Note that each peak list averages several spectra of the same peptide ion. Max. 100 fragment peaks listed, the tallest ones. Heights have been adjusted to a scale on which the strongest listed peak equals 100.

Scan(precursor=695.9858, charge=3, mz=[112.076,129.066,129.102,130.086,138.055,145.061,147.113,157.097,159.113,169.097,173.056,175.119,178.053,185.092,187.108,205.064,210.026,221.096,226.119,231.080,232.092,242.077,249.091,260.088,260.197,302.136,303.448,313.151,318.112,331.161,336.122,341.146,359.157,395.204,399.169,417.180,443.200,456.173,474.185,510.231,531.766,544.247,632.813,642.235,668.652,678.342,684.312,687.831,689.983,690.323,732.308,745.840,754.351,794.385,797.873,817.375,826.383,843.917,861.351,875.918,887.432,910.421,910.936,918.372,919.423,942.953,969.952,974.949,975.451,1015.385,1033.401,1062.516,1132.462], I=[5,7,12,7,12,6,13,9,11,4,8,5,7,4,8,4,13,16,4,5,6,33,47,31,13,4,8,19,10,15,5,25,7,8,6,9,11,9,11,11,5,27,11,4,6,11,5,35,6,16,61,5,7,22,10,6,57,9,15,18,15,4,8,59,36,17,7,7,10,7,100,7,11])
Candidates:
1) M[+15.9949]TSVGSQDTTGPM[+15.9949]TRDELK | 99%
Theoretical neutral mass: 2084.9354 Da
From protein: Aconitate hydratase B (acnB, P36683)
Residues: 408-426
Residues whose order the peaks leave open: G11-E17
Matched peaks: 129.102 y1-H2O, 130.086 y1-NH3, 147.113 y1, 185.092 b2-CH4SO, 221.096 a2, 231.080 b2-H2O, 249.091 b2, 260.197 y2, 318.112 b3-H2O, 331.161 internal-SVGS, 336.122 b3, 417.180 b4-H2O, 531.766 y9²⁺, 632.813 y11²⁺, 689.983 prec-H2O³⁺, 690.323 y12²⁺, 745.840 y13-NH3²⁺, 754.351 y13²⁺, 794.385 y15-CH4SO²⁺, 797.873 y14²⁺, 817.375 y15-H2O²⁺, 826.383 y15²⁺, 843.917 y16-CH4SO²⁺, 875.918 y16²⁺, 887.432 y17-CH4SO²⁺, 910.421 y17-H2O²⁺, 910.936 y17-H2O²⁺ 13C, 919.423 y17²⁺, 969.952 y18²⁺, 1062.516 y9

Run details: Sample from Escherichia coli. Precursor fragmentation: HCD.